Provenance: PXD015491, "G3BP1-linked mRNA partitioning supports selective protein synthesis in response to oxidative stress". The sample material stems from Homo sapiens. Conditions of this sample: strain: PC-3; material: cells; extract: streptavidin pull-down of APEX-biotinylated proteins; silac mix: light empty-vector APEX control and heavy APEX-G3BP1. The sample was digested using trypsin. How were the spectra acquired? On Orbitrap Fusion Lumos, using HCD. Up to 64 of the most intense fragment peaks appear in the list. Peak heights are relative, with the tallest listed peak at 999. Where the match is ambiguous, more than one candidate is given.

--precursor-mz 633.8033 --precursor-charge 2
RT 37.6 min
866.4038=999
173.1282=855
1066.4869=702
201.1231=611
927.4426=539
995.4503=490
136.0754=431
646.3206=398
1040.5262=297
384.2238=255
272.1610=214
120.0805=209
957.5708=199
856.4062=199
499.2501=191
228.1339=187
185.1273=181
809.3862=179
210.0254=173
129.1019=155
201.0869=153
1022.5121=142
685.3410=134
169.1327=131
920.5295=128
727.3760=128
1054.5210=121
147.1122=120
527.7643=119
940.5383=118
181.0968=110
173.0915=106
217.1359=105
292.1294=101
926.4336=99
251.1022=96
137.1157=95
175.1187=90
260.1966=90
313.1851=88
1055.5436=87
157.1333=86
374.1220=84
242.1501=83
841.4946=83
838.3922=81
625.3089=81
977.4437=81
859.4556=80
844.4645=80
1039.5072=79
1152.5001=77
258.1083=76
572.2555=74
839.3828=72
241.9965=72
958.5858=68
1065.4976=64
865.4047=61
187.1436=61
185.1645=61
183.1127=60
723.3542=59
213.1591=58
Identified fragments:
y1 +R[+10.0083]	185.1273
y2 +G	242.1501
y3 +A	313.1851
y4 +A	384.2238
y5 +D	499.2501
y6 +F	646.3206
y7 +Y	809.3862
y8 +G	866.4038
y9 +E	995.4503
y10 +A	1066.4869
b2 +SL	201.1231
b3 +A	272.1610
y9-H2O	977.4437
b2-H2O	183.1127
a2	173.1282
int. AE-CO	173.0915
int. AE	201.0869
int. AEG	258.1083
immonium F	120.0805
immonium Y	136.0754
Best match: SLAEGYFDAAGR[+10.0083], near certain
Modifications: a heavy SILAC label on R12; Theoretical neutral mass: 1265.5916 Da; Explained intensity: 55%; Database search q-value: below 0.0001; Species: Homo sapiens; Observed mass: 1265.592 Da; Residues whose order the peaks leave open: S1-L2